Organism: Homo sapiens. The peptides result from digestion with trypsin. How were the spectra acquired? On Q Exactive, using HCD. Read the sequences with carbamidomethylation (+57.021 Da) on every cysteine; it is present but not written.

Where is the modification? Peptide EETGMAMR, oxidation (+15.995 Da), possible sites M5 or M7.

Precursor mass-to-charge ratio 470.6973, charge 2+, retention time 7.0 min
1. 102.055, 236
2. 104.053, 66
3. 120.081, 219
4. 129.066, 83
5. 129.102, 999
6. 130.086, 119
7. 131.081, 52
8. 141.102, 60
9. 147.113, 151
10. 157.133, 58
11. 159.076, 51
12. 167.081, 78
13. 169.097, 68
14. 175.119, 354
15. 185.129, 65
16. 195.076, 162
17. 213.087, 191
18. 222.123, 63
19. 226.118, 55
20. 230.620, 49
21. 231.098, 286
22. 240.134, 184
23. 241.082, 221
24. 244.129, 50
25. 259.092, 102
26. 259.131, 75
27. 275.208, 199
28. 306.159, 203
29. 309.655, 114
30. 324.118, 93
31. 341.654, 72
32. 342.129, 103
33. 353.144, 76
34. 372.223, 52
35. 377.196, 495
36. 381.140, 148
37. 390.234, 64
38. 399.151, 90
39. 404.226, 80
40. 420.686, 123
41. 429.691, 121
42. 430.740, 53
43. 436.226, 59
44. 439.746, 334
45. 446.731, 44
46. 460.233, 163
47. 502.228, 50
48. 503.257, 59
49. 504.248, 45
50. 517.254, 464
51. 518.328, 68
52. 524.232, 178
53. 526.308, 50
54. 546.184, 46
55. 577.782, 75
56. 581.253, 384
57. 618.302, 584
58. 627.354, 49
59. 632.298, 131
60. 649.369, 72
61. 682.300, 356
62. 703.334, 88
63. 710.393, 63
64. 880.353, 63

M5 fits y2 at 306.159 and y3 at 377.196; the alternative, M7, fails to. M5 is the modified position, so the peptide reads EETGM[+15.9949]AMR.

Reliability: confident
What each peak is: y1 (175.119); y2 (306.159); y3 (377.196); y4 (524.232); y5 (581.253); y6 (682.300); y6++ (341.654); b2 (259.092); y4-CH4SO (460.233); y5-CH4SO (517.254); y6-CH4SO (618.302); y6-CH4SO++ (309.655); b2-H2O (241.082); b3-H2O (342.129); b4-H2O (399.151); b5-H2O (546.184); a1 (102.055); a2 (231.098); imm(M) (104.053)